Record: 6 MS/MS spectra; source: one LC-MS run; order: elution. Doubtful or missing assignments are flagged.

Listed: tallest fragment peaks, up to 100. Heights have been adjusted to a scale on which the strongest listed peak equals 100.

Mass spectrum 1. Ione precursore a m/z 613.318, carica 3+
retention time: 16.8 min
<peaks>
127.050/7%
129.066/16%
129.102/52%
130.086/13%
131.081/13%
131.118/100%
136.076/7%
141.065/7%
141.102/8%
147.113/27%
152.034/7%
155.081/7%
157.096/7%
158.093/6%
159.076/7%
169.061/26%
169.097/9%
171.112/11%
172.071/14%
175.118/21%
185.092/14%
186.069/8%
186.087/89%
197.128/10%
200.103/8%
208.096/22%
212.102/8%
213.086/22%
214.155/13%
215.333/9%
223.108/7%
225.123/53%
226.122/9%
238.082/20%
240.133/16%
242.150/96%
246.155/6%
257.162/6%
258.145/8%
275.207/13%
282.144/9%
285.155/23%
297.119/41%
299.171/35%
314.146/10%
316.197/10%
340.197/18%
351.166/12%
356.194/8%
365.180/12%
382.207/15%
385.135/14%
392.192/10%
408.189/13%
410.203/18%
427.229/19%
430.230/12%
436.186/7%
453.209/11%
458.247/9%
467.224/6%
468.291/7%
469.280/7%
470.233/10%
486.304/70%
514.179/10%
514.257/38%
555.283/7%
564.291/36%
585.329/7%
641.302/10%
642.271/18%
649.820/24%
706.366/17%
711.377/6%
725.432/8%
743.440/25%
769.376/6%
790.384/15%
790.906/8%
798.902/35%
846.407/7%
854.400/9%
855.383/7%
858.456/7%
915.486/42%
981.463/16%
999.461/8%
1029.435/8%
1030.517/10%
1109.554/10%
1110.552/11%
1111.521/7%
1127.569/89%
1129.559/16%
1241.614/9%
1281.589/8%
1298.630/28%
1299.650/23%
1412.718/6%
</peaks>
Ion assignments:
129.102: y1-H2O
130.086: y1-NH3
147.113: y1
158.093: QG-CO internal
171.112: IG internal
172.071: GN internal
185.092: PD-CO internal
186.087: QG internal
212.102: NP internal
213.086: PD internal
214.155: a2
225.123: b2-NH3
240.133: EK-H2O internal
242.150: b2
258.145: EK internal
275.207: y2
282.144: b3-NH3
285.155: IGN internal
299.171: b3
314.146: QGQ internal
340.197: KPN internal
356.194: GQIG internal
382.207: IGNP internal
385.135: PDGD internal
410.203: b4-NH3
427.229: b4
458.247: y8 2+
468.291: y4-H2O
469.280: y4-NH3
486.304: y4
514.179: PDGDE internal
555.283: y10-H2O 2+
564.291: y10 2+
641.302: y12-NH3 2+
642.271: PDGDEK internal
649.820: y12 2+
706.366: y13 2+
711.377: b7
725.432: y6-H2O
743.440: y6
790.384: y15-NH3 2+
798.902: y15 2+
915.486: y8
1030.517: y9
1109.554: y10-H2O
1110.552: y10-H2O isotope
1127.569: y10
1241.614: y11
1298.630: y12
Candidate peptides:
  LQGQIGNPDGDEKPNKK (firm)
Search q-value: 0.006; Precursor neutral mass: 1836.932 Da

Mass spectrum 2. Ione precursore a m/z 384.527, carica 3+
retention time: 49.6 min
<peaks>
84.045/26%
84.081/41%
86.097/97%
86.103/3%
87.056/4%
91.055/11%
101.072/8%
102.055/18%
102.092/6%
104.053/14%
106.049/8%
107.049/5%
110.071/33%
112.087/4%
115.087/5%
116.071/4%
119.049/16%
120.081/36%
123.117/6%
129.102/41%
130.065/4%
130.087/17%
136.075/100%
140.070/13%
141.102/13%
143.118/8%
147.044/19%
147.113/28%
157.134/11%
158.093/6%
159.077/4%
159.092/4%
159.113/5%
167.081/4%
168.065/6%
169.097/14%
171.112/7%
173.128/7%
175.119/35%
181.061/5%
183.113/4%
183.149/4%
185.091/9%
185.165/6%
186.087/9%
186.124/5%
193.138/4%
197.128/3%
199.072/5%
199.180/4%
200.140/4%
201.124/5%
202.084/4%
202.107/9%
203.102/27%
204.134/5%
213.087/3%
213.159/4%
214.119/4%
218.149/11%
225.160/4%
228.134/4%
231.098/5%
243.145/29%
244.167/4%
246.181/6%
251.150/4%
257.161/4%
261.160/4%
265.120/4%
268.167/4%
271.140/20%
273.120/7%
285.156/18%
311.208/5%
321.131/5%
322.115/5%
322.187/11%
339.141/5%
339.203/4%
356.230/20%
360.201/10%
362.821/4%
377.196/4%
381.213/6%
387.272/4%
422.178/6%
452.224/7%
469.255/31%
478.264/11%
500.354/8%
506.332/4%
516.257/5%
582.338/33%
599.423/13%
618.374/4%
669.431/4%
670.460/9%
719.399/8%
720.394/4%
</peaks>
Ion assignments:
84.045: imm. E-H2O
86.097: imm. L/I
87.056: imm. N
102.055: imm. E
110.071: imm. H
112.087: imm. R-NH3
120.081: imm. F
158.093: y1-NH3
175.119: y1
203.102: a2
213.087: b2-H2O
231.098: b2
321.131: SNH-H2O internal
322.187: y2
339.141: SNH internal
360.201: y5 2+
452.224: y3-NH3
469.255: y3
516.257: y8-H2O 2+
582.338: y4
719.399: y5
Candidate peptides:
  TESNHLFFR isolated at M+1 (firm)
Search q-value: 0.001; Precursor neutral mass: 1150.559 Da (M+1 peak)

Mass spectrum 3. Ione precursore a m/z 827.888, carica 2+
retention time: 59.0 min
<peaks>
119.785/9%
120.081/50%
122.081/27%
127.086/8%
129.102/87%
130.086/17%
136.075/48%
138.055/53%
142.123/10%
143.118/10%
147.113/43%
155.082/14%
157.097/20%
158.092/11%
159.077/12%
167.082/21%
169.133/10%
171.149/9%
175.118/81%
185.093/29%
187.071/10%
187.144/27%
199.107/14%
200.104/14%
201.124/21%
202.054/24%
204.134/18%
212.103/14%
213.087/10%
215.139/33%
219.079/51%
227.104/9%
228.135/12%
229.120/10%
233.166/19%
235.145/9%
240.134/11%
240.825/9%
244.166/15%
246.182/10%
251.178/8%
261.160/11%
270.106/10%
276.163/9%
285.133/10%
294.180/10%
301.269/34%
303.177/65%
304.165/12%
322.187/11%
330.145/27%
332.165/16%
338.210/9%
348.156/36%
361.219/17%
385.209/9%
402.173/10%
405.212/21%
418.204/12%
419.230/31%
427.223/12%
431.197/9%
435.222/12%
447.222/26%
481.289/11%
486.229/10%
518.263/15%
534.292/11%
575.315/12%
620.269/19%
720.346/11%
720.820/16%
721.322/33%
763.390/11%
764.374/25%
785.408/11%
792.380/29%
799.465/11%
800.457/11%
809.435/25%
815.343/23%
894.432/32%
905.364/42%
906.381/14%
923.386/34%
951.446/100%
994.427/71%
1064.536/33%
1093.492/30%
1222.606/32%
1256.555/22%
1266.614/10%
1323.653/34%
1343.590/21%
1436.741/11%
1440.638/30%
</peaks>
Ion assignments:
136.075: imm. Y
158.092: y1-NH3
175.118: y1
187.144: a2
215.139: b2
294.180: b3-H2O
303.177: y2
330.145: PSY-H2O internal
348.156: PSY internal
418.204: y3
447.222: PSYV internal
518.263: PSYVA internal
620.269: y5
720.820: y12 2+
721.322: y6
905.364: y7-H2O
923.386: y7
994.427: y8
1093.492: y9
1256.555: y10
1343.590: y11
1440.638: y12
Candidate peptides:
  ITPSYVAW[Oxidation]TSDDQR (good)
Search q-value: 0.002; Precursor neutral mass: 1653.761 Da

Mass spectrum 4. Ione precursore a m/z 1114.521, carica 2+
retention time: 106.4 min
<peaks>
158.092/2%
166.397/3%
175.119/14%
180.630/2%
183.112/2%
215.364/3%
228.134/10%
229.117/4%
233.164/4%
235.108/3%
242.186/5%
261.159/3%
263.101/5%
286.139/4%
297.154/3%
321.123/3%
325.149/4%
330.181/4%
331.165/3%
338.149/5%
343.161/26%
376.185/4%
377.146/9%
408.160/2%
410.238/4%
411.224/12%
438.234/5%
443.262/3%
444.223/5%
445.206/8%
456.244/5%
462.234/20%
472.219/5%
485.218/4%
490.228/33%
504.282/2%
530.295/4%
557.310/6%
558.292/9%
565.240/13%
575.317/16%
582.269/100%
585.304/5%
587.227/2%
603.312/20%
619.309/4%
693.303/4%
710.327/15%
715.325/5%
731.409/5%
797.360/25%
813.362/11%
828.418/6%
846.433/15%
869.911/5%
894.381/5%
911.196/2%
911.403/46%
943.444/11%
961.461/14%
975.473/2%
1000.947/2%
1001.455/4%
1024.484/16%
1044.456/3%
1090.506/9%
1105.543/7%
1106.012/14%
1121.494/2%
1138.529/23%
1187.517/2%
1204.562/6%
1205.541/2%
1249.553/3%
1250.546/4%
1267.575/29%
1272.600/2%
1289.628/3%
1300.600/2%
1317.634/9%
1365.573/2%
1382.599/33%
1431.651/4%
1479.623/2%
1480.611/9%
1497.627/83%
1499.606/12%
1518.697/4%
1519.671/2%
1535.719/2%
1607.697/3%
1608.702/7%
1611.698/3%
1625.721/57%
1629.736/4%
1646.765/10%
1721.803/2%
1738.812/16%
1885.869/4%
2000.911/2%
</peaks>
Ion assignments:
158.092: y1-NH3
175.119: y1
228.134: b3
229.117: LD internal
233.164: FL-CO internal
235.108: DF-CO internal
242.186: LK internal
261.159: FL internal
263.101: DF internal
286.139: GLD internal
321.123: y2-NH3
325.149: b4-H2O
338.149: y2
343.161: b4
376.185: LDF internal
408.160: PFM[Dioxidation] internal
462.234: a5
472.219: b5-H2O
485.218: y3
490.228: b5
504.282: DFLK internal
565.240: y4-NH3
575.317: a6
582.269: y4
585.304: b6-H2O
603.312: b6
693.303: y5-NH3
710.327: y5
731.409: b7
797.360: y6
813.362: y13 2+
828.418: b8-H2O
846.433: b8
869.911: y14 2+
894.381: y7-NH3
911.403: y7
943.444: y15 2+
961.461: b9
1000.947: y16 2+
1001.455: y16 2+ isotope
1024.484: y8
1090.506: b10
1106.012: p-NH3 2+
1121.494: y9-NH3
1138.529: y9
1187.517: b11-NH3
1249.553: y10-H2O
1250.546: y10-NH3
1267.575: y10
1289.628: a12
1300.600: b12-NH3
1317.634: b12
1365.573: y11-NH3
1382.599: y11
1479.623: y12-H2O
1480.611: y12-NH3
1497.627: y12
1518.697: b14
1607.697: y13-H2O
1608.702: y13-NH3
1625.721: y13
1629.736: b15-NH3
1646.765: b15
1738.812: y14
1885.869: y15
2000.911: y16
Candidate peptides:
  GGLDFLKDDENINSQPFM[Dioxidation]R (good)
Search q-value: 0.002; Precursor neutral mass: 2227.027 Da

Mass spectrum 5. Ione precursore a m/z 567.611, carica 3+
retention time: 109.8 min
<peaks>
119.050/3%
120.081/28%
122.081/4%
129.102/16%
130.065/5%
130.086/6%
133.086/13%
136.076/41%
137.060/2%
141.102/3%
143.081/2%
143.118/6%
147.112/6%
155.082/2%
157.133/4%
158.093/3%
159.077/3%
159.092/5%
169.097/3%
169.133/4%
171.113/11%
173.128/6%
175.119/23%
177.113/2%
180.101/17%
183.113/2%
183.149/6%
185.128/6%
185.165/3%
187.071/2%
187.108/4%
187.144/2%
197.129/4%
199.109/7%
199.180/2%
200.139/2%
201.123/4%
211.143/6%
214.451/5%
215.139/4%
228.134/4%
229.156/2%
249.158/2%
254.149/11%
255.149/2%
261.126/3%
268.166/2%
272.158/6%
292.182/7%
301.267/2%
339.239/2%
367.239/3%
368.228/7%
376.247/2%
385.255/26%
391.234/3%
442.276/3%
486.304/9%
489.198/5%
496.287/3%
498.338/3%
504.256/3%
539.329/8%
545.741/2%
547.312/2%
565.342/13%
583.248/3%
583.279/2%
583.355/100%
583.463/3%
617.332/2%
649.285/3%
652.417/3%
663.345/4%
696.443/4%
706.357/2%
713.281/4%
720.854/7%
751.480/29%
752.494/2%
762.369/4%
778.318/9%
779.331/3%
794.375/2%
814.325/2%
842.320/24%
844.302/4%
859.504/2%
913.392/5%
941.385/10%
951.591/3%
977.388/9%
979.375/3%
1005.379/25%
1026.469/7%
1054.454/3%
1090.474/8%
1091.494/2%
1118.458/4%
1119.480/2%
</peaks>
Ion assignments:
136.076: imm. Y
158.093: y1-NH3
171.113: PT-CO internal
173.128: SI-CO internal
175.119: y1
183.113: SI-H2O internal
183.149: IP-CO internal
197.129: b2-CH4SO
199.109: PT internal
201.123: SI internal
211.143: IP internal
261.126: b2
292.182: y5 2+
368.228: y3-NH3
385.255: y3
486.304: y4
565.342: y5-H2O
583.355: y5
649.285: b6-CH4SO
663.345: y11 2+
696.443: y6
713.281: b6
720.854: y12 2+
762.369: y13-CH4SO 2+
778.318: b7-CH4SO
794.375: y13 2+
814.325: a7
842.320: b7
859.504: y7
941.385: b8-CH4SO
977.388: a8
1005.379: b8
1090.474: a9
1118.458: b9
Candidate peptides:
  LM[Oxidation]DSIDEYIPTPIR with a sodium ion in place of a proton (+21.982 Da); the site is not settled (good)
Precursor neutral mass: 1699.811 Da

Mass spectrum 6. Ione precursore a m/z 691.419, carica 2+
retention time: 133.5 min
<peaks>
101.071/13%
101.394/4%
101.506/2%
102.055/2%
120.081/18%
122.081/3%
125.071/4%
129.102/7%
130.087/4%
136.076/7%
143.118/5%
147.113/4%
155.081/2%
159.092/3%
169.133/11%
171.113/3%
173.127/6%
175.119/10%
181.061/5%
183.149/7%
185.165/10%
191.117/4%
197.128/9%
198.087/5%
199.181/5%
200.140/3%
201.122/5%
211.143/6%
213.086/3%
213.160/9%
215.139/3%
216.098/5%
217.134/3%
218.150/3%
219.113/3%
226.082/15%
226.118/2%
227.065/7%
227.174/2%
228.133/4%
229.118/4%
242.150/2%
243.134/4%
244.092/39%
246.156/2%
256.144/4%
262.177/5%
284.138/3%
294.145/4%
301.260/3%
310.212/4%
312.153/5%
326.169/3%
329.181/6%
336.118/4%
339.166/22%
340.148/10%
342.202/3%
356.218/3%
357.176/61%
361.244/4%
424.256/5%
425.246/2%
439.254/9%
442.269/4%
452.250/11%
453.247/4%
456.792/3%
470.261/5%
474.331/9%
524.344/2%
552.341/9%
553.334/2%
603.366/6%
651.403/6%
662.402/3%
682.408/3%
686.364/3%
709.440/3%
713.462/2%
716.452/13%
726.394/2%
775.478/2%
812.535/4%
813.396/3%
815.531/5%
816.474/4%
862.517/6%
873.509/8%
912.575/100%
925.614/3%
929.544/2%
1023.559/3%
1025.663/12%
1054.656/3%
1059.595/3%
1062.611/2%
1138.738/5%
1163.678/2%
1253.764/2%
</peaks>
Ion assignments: nothing assigned
Candidate peptides: none found
Precursor neutral mass: 1380.823 Da

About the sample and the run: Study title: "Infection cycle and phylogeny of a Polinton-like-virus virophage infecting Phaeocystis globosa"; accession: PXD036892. Experimental condition: method: Q Exactive HF. The protease here was trypsin. Fragmentation was carried out by HCD.